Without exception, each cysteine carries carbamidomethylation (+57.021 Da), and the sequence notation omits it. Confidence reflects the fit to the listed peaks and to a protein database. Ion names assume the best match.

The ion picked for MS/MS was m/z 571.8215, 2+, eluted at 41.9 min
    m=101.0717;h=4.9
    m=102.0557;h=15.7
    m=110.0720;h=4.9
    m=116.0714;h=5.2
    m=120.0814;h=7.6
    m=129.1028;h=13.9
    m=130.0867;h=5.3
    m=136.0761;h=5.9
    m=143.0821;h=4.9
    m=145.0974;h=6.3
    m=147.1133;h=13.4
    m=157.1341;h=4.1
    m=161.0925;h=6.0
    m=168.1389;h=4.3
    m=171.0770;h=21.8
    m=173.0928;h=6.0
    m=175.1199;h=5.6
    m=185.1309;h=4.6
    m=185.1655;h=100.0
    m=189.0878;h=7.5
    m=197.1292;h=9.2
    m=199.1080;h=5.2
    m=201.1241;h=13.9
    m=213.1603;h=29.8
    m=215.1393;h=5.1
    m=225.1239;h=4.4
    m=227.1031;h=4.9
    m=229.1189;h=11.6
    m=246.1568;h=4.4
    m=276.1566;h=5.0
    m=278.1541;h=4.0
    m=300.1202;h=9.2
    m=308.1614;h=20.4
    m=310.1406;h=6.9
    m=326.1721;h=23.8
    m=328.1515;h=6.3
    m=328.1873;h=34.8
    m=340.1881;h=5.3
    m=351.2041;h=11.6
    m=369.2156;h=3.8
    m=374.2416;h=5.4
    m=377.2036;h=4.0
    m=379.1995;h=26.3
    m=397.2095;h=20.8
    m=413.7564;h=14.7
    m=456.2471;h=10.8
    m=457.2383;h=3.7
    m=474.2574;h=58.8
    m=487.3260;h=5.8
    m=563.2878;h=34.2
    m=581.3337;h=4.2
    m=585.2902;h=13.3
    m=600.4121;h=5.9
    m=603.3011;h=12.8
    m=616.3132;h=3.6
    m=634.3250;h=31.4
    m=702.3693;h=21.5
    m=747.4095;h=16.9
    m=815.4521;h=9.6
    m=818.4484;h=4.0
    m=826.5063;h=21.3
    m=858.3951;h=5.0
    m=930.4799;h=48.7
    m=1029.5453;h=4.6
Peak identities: 147.1133 y1 +K; 276.1566 y2 +E; 377.2036 y3 +T; 474.2574 y4 +P; 603.3011 y5 +Q(deam); 702.3693 y6 +V; 815.4521 y7 +I; 930.4799 y8 +D; 213.1603 b2 +VL; 328.1873 b3 +D; 129.1028 y1-H2O; 130.0867 y1-NH3; 456.2471 y4-H2O; 585.2902 y5-H2O; 185.1655 a2; 199.1080 int. PT; 201.1241 int. LD-CO; 227.1031 int. Q(deam)P; 229.1189 int. LD; 310.1406 int. Q(deam)PT-H2O; 326.1721 int. VQ(deam)P; 328.1515 int. Q(deam)PT; 102.0557 immonium E
Call: VLDIVQ(deam)PTEK (very strong, 99%)
Chemical formula: C51H87N11O18 | Precursor mass error: +4.7 ppm | Bonds covered: 8 of 9 | Order not shown by the fragments: V1-L2

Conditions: Enzyme: trypsin. The peptide ions were fragmented by HCD; the mass spectrometer was Q Exactive.